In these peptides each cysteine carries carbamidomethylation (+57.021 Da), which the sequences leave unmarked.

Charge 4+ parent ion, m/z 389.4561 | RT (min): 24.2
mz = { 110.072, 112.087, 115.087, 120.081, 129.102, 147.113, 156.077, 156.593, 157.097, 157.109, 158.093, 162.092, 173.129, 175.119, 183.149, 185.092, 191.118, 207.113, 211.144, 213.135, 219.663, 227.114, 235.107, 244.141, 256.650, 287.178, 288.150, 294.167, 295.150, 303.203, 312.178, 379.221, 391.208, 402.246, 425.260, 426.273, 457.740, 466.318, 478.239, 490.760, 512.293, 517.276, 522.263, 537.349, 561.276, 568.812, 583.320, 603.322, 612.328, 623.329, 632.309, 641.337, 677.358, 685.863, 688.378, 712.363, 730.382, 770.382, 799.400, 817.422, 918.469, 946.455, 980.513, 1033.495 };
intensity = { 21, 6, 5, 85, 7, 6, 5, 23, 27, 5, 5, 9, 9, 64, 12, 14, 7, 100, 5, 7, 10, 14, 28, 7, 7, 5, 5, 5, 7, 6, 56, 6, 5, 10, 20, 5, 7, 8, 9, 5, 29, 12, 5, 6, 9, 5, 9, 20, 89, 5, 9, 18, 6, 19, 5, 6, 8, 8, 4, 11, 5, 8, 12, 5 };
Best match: PSFSRPLEESLHR (99%)
Mods: none; Molecular formula: C68H107N21O21; Theoretical neutral mass: 1553.7950 Da; Precursor error: +0.2 ppm; Matched intensity: 78%; Bond coverage: 10 of 12; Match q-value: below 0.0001; Species: Caulobacter vibrioides; Neutral mass: 1553.795 Da; Residues whose order the peaks leave open: P1-S2, P6-L7
Peak assignments: {"175.12": "y1", "312.18": "y2", "156.59": "y2^2+", "425.26": "y3", "213.14": "y3^2+", "512.29": "y4", "256.65": "y4^2+", "641.34": "y5", "770.38": "y6", "980.51": "y8", "490.76": "y8^2+", "568.81": "y9^2+", "612.33": "y10^2+", "685.86": "y11^2+", "185.09": "b2", "288.15": "b5^2+", "457.74": "b8^2+", "522.26": "b9^2+", "157.11": "y1-H2O", "158.09": "y1-NH3", "294.17": "y2-H2O", "295.15": "y2-NH3", "623.33": "y5-H2O", "603.32": "y10-H2O^2+", "157.10": "a2", "183.15": "PL-CO internal", "207.11": "SF-CO internal", "211.14": "PL internal", "235.11": "SF internal", "244.14": "SR internal", "391.21": "FSR internal", "478.24": "SFSR internal", "110.07": "immonium H", "112.09": "immonium R-NH3", "120.08": "immonium F"}

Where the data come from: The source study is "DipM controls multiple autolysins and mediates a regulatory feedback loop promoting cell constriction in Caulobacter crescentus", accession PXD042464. The sample derives from Caulobacter vibrioides. Conditions of this sample: strain: NA1000 derivative; material: cells; extract: anti-FLAG co-immunoprecipitation after formaldehyde crosslinking. Proteolytic enzyme: trypsin. Measured on Q Exactive Plus (HCD).